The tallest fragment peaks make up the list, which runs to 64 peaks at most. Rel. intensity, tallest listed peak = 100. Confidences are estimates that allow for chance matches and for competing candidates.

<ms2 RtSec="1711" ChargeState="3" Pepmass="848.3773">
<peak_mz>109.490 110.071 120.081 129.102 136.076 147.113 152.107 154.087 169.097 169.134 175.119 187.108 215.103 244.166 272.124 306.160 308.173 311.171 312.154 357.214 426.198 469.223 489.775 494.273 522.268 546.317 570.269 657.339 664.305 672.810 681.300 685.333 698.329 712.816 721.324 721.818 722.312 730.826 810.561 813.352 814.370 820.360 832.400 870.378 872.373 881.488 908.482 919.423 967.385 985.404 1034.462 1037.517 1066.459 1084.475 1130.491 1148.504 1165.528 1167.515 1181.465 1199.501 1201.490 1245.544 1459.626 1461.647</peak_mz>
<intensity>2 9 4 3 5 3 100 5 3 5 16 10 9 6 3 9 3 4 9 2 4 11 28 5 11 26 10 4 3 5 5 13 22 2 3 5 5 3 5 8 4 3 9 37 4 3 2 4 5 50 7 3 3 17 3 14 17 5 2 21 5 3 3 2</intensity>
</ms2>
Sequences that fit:
1. VDGLHYFSDNK(cr)DVDGDQTYMR (confidence 99%)
Chemical formula: C110H159N29O39S
Calculated monoisotopic mass: 2542.1071 Da
Mass error: +1.2 ppm
Share of listed intensity explained: 59%
Bond coverage: 18 of 20
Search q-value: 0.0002
From protein: Outer membrane porin C (ompC, P06996)
Taxon: Escherichia coli
Measured neutral mass: 2542.110 Da
Explained peaks: 985.40: y8; 870.38: y7; 698.33: y5; 1199.50: y10; 1084.48: y9; 175.12: y1; 1148.50: b10; 685.33: b6; 469.22: y3; 522.27: b5; 187.11: a2; 570.27: y4; 306.16: y2; 832.40: b7; 312.15: K(cr)D internal; 110.07: Imm-H; 215.10: b2; 813.35: y6; 1034.46: b9; 136.08: Imm-Y; 681.30: y5-NH3; 672.81: b11++; 494.27: a5; 967.39: y8-H2O; 721.82: b12-NH3++; 426.20: DNK(cr) internal; 919.42: b8; 311.17: NK(cr) internal; 120.08: Imm-F; 657.34: a6; 1130.49: b10-H2O; 272.12: b3; 664.31: b11-NH3++; 1066.46: y9-H2O; 308.17: GLH internal; 721.32: b12-H2O++

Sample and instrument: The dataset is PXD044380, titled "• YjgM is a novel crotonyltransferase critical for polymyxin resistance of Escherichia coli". The sample was taken from Escherichia coli. Sample details: material: whole-cell protein; genotype: wild type; extract: crotonyl-lysine peptide enrichment. Digestion of the proteins employed trypsin. Spectra were recorded on Q Exactive using HCD fragmentation.